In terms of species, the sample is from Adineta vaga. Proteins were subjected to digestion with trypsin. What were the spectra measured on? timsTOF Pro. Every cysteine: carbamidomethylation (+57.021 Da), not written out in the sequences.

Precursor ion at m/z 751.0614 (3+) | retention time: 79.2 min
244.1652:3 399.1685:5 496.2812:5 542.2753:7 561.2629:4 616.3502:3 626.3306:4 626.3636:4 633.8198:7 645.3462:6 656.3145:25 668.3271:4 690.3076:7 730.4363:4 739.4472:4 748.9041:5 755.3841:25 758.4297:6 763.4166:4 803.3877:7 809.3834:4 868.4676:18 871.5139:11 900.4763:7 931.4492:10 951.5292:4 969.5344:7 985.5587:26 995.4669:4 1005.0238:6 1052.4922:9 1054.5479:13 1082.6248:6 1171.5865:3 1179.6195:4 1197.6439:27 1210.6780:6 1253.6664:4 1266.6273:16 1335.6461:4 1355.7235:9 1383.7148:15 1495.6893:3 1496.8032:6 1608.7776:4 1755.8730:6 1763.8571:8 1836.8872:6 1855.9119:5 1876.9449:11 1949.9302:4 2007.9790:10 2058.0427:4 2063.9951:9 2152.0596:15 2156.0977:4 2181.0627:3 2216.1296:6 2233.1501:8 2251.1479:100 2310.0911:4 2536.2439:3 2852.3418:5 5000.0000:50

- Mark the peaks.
  y4 542.2753, y5 656.3145, y6 755.3841, y7 868.4676, y8 1054.5479, y10 1266.6273, y10(2+) 633.8198, b6 645.3462, b7 758.4297, b8 871.5139, b9 985.5587, b11 1197.6439, b12 1383.7148, b13 1496.8032, b13(2+) 748.9041, b11-H2O 1179.6195, a7 730.4363, a12 1355.7235, int(PDW) 399.1685

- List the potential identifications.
  AVVHTHLLNPDWLVNYFGR, probability 99%

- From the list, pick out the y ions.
  y4, y5, y6, y7, y8 and y10.

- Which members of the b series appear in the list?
  b6, b7, b8, b9, b11, b12 and b13.

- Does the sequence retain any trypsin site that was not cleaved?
  No site was missed.

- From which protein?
  Clathrin heavy chain (EDS130_LOCUS14754, A0A814GMG4, Adineta ricciae), residues 639 to 657 (other genes whose proteins hold it: 15).